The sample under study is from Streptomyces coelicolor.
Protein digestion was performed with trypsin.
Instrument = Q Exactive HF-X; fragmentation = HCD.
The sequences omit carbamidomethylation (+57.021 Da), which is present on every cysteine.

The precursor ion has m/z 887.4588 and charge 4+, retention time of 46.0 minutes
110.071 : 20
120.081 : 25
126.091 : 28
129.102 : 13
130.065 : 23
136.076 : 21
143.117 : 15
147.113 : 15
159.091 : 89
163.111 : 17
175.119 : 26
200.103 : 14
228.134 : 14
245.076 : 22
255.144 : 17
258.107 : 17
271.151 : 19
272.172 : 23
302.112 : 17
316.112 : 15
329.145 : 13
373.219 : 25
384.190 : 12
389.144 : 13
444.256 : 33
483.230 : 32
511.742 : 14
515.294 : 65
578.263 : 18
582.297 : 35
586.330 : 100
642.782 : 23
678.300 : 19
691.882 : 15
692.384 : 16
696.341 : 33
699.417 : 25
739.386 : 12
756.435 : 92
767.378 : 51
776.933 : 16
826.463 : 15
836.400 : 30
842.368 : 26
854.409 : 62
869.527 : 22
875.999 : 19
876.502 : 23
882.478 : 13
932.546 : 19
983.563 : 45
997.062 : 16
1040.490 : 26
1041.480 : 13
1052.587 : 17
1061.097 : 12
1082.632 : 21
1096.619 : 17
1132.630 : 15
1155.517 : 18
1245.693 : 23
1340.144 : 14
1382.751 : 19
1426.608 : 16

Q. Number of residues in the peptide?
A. A total of 32 residues.

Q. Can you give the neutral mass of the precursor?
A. Neutral mass = 4 × (m/z − 1.00728) = 3545.806 Da.

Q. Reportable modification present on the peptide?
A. Yes, record acetylation on K19.

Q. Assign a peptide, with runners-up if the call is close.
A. RNPDVNASWDEAAQEIVVK[Acetyl]HYVNLGIAAATPR (0.99)

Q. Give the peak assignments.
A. y1 +R 175.119, y2 +P 272.172, y3 +T 373.219, y4 +A 444.256, y5 +A 515.294, y6 +A 586.330, y7 +I 699.417, y8 +G 756.435, y9 +L 869.527, y10 +N 983.563, y11 +V 1082.632, y12 +Y 1245.693, y13 +H 1382.751, y13++ 691.882, y14++ +K[Acetyl] 776.933, y15++ +V 826.463, y16++ +V 875.999, y17++ +I 932.546, y18++ +E 997.062, y19++ +Q 1061.097, y20++ +A 1096.619, b2 +RN 271.151, b4 +PD 483.230, b5 +V 582.297, b6 +N 696.341, b7 +A 767.378, b7++ 384.190, b8 +S 854.409, b9 +W 1040.490, b10 +D 1155.517, b10++ 578.263, b11++ +E 642.782, b12++ +A 678.300, b15++ +AQE 842.368, y2-NH3 255.144, y19-NH3++ 1052.587, b8-H2O 836.400, b9-H2O++ 511.742, a7 739.386, internal-AQ 200.103, internal-NL 228.134, internal-DE 245.076, internal-QE 258.107, internal-WD 302.112, internal-DEA 316.112, internal-DVN 329.145, internal-SWD 389.144, immonium H 110.071, immonium K(ac)-NH3 126.091, immonium Y 136.076, immonium K(ac) 143.117, immonium W 159.091, y13++ M+1 692.384, y16++ M+1 876.502

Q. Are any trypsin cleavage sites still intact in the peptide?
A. Cleavage did not occur after R1; the total is 1.

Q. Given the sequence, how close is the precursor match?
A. Against the calculated m/z of 887.4577, the error is +1.3 ppm.

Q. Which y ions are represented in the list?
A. y1, y2, y3, y4, y5, y6, y7, y8, y9, y10, y11, y12, y13, y14, y15, y16, y17, y18, y19 and y20.